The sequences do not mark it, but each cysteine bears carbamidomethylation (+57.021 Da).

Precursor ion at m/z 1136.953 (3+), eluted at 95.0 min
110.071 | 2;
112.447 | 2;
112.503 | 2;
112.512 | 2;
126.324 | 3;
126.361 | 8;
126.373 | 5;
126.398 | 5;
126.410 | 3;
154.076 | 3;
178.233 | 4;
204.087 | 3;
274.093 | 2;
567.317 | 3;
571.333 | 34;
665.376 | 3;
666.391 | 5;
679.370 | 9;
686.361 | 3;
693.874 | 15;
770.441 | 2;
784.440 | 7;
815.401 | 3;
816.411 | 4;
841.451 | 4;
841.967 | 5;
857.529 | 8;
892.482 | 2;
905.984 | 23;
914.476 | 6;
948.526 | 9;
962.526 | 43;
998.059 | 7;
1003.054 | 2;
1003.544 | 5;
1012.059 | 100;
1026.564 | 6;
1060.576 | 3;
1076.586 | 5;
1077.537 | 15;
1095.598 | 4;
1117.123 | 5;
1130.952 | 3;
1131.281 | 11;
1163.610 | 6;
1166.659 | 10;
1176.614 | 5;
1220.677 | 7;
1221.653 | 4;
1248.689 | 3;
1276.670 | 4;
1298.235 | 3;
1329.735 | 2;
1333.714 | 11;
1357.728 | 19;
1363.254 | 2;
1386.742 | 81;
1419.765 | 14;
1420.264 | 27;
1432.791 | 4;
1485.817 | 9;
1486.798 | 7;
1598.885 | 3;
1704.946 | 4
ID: FRIVLLDESFHPLNELVPLVYVEDPKGNR 99%
Modifications: none | Calculated monoisotopic mass: 3407.8242 Da | Cleavages seen: 15 of 28 | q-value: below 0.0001 | Species: Bos taurus | Neutral mass: 3407.837 Da
Annotated peaks: 571.333: y5, 686.361: y6, 815.401: y7, 914.476: y8, 1077.537: y9, 1176.614: y10, 1386.742: y12, 693.874: y12++, 1485.817: y13, 1598.885: y14, 1026.564: y18++, 1276.670: y22++, 857.529: b7, 1220.677: b10, 1357.728: b11, 679.370: b11++, 784.440: b13++, 841.451: b14++, 905.984: b15++, 962.526: b16++, 1012.059: b17++, 1060.576: b18++, 1117.123: b19++, 1166.659: b20++, 1419.765: b24++, 1003.054: b17-H2O++, 1003.544: b17-NH3++, 1329.735: a11, 1130.952: precursor-H2O+++, 1131.281: precursor-NH3+++, 567.317: internal PLNEL, 110.071: imm H, 1420.264: b24++ 13C

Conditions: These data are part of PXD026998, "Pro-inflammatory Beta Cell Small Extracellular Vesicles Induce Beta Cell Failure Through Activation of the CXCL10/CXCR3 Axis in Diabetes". Species sampled: Mus musculus. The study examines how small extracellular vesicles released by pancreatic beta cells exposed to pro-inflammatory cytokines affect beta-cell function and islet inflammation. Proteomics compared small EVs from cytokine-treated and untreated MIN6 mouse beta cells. Conditions of this sample: strain: MIN6; material: small extracellular vesicles from beta cells; treatment: pro-inflammatory cytokines. Protease used: trypsin. Peptides were fragmented with HCD and the spectra were recorded on Orbitrap Fusion Lumos.